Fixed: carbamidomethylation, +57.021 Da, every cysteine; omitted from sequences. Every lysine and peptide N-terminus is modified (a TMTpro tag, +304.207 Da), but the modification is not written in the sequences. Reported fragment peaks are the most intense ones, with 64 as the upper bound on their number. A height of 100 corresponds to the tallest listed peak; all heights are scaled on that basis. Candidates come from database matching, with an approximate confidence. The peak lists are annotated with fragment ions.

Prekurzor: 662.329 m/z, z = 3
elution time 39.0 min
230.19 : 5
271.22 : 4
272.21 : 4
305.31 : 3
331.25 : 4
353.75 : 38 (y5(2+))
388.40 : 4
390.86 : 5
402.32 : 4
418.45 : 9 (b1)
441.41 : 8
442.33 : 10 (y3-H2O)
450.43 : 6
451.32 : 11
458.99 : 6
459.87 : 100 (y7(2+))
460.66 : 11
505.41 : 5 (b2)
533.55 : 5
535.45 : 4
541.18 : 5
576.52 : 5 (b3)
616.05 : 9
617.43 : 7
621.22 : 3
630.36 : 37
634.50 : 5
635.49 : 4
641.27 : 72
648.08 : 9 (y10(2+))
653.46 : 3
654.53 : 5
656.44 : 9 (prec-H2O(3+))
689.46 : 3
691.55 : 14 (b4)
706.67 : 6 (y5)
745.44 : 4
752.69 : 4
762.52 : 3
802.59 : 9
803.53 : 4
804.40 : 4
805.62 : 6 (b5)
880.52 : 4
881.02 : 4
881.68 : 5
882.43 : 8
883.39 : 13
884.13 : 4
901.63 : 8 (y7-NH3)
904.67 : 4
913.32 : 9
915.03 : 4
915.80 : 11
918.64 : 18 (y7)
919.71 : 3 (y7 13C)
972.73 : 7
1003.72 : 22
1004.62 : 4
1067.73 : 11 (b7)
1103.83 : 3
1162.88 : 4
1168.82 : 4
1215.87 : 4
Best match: LSADNM[Oxidation]DPDFVERR
Confidence: near certain, 99%
Mods: oxidation on M6 | Theoretical neutral mass: 1983.9645 Da | Explained intensity: 40% | Bonds covered: 7 of 13 | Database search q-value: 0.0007 | Precursor neutral mass: 1983.965 Da

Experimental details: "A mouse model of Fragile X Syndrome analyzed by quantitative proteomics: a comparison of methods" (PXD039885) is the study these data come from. Sample source (organism): Mus musculus. Cryopulverized cerebellum lysed by sonication, DTT/CAA, SP3 cleanup and on-bead Trypsin/LysC digestion; TMTpro labeling and high pH reverse phase fractionation; EASY-nLC 1200, 50 cm EASY-Spray column, Orbitrap Eclipse with MS2, SPS-MS3 or RTS-MS3 acquisition. Recorded for this sample: material: cerebellum; tmt mix: wild type and Fmr1 knockout. Protein cleavage by trypsin. How were the spectra acquired? On Orbitrap Eclipse, using HCD. MS2 resolution: low (0.5 m/z tolerance).